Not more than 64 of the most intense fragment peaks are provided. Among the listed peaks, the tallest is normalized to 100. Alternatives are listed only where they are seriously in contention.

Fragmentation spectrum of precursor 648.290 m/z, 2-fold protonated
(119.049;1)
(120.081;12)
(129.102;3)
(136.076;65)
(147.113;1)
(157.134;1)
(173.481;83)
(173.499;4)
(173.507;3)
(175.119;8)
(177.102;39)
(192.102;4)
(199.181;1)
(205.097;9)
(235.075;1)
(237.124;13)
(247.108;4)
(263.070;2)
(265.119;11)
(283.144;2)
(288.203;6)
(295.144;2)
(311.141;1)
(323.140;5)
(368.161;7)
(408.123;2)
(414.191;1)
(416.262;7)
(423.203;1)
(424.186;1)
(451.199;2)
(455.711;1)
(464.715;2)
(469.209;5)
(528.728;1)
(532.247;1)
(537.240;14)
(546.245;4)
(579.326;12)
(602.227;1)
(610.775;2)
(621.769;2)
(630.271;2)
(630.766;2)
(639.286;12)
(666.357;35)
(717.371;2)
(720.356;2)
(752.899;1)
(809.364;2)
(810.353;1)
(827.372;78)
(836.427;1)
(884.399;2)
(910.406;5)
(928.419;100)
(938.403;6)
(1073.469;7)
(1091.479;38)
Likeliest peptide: GFYTC[Carboxymethyl]SYQLR
Conf.: near certain
Mods: carboxymethylation on C5
Calculated monoisotopic mass: 1294.5652 Da
Explained intensity: 79%
Cleavages seen: 8 of 9
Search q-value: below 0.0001
Observed mass: 1294.565 Da
Assigned peaks:
y1: 175.12
y2: 288.20
y3: 416.26
y4: 579.33
y5: 666.36
y6: 827.37
y6++: 414.19
y7: 928.42
y7++: 464.72
y8: 1091.48
y8++: 546.25
b2: 205.10
b3: 368.16
b4: 469.21
y6-H2O: 809.36
y6-NH3: 810.35
y7-H2O: 910.41
y7-H2O++: 455.71
y8-H2O: 1073.47
y8-H2O++: 537.24
y9-H2O++: 610.78
b4-H2O: 451.20
a2: 177.10
precursor-H2O++: 639.29
TC[Carboxymethyl]-CO internal: 235.08
YT-CO internal: 237.12
YT-H2O internal: 247.11
TC[Carboxymethyl] internal: 263.07
YT internal: 265.12
FY-CO internal: 283.14
FY internal: 311.14
Imm-F: 120.08
Imm-Y: 136.08

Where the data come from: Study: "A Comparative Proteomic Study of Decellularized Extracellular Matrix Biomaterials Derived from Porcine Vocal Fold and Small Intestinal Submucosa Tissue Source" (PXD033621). Sample species: Sus scrofa. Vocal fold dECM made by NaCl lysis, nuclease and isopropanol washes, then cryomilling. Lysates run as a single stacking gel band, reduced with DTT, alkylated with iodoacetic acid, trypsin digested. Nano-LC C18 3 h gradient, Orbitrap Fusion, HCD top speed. Sample conditions: material: vocal fold; treatment: native (not decellularized). The protease here was trypsin. Measurements were performed with Orbitrap Fusion as the instrument.